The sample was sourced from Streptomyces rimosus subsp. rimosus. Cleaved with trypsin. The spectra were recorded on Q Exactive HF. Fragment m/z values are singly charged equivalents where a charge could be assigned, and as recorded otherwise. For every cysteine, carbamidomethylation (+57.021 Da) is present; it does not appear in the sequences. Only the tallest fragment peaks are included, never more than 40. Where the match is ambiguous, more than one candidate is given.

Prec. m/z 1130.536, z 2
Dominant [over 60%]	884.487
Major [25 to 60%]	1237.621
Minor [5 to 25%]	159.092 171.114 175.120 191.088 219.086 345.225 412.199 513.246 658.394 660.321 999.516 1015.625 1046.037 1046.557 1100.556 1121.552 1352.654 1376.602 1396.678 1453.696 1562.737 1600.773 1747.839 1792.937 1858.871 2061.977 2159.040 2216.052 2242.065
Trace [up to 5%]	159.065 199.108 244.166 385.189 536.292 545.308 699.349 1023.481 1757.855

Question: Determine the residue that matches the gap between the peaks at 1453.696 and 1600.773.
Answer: With a residue mass of 147.068, phenylalanine (F) matches the gap of 147.077.

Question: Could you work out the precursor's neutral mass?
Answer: 2259.057 Da, i.e. (m/z − 1.00728) × 2.

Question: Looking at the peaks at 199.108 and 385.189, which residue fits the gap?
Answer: The residue mass of tryptophan (W) is 186.079, which matches the gap of 186.081.

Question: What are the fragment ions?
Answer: immonium W 159.092 | a2 171.114 | y1 175.120 | b2 199.108 | y3 345.225 | b3 385.189 | internal PWQ 412.199 | b4 513.246 | y5 545.308 | y6 658.394 | b5 660.321 | y8 884.487 | y9 999.516 | y10 1100.556 | precursor-H2O(2+) 1121.552 | y11 1237.621 | y12 1352.654 | b11 1376.602 | y13 1453.696 | y14 1600.773 | y15 1747.839 | y16-NH3 1858.871 | y17 2061.977 | y18 2159.040

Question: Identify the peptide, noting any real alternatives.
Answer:
#1 TPWQFFTDHTDPELAEAVR (99%)

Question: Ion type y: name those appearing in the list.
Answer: y1, y3, y5, y6, y8, y9, y10, y11, y12, y13, y14, y15, y17 and y18.

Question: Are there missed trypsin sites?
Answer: None present.